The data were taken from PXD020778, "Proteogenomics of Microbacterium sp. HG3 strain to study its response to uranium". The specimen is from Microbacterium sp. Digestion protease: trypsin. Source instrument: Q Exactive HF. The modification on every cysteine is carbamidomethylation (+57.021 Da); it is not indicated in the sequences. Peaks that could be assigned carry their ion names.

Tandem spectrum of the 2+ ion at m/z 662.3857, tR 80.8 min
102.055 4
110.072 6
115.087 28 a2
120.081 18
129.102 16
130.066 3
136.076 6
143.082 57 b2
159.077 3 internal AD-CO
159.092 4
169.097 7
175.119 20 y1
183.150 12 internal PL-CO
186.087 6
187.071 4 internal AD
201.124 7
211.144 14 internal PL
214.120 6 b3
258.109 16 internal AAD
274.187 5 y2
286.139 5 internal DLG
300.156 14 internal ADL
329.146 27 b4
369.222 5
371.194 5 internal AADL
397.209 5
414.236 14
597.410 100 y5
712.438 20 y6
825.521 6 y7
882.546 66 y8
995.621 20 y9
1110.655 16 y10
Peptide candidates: {"AAADLGLDPLIVR": "99%"}
Modifications: none
Monoisotopic mass: 1322.7558 Da
Mass error: +0.8 ppm
Matched intensity: 81%
Backbone bonds with an ion: 9 of 12
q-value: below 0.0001
Neutral mass: 1322.757 Da
Order not fixed by the main ion series: P9-I11